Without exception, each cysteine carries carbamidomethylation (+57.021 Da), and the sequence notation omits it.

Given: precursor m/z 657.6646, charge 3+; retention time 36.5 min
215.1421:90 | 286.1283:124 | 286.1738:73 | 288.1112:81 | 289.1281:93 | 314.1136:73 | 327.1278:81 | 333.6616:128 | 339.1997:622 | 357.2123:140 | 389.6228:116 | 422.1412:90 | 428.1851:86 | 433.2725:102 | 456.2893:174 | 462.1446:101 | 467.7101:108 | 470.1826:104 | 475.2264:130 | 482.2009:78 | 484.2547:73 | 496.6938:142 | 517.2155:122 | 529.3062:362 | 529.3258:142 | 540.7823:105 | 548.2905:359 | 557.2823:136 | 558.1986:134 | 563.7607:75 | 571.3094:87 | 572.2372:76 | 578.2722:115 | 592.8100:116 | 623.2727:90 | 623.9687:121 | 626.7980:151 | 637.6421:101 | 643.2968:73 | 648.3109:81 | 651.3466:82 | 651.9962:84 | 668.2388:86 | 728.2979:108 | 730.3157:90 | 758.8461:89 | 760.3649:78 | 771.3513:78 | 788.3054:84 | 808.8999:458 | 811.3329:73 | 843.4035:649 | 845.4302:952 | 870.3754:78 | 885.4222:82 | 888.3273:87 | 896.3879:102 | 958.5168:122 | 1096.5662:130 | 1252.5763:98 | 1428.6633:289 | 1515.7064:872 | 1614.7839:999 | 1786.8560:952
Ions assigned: 286.1738 [b3+], 339.1997 [b4-H2O+], 357.2123 [b4+], 456.2893 [b5+], 529.3062 [y5+], 548.2905 [y10++], 648.3109 [y12-H2O++], 651.9962 [prec-NH3+++], 843.4035 [y16++], 845.4302 [y8+], 885.4222 [y17-NH3++], 958.5168 [y9+], 1428.6633 [y13+], 1515.7064 [y14+], 1614.7839 [y15+], 1786.8560 [y17+]
Candidate sequences: {"ALTAVSDMSHIGCVPSVAR": 0.99}
Mods: only the fixed ones
Monoisotopic mass: 1969.9714 Da
Mass error: +0.3 ppm
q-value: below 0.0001
Protein match: Ribonucleoside-diphosphate reductase (nrdE, Q577C8)
Organism: Brucella abortus
Residues whose order the peaks leave open: A1-L2, D7-S9, G12-V14, P15-R19

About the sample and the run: The sample was obtained from Brucella abortus. Sample details: material: cell lysate; extract: Strep-tag affinity pull-down of MpcA (MagStrep XT beads). The digesting enzyme was trypsin. The mass spectrometer was timsTOF Pro.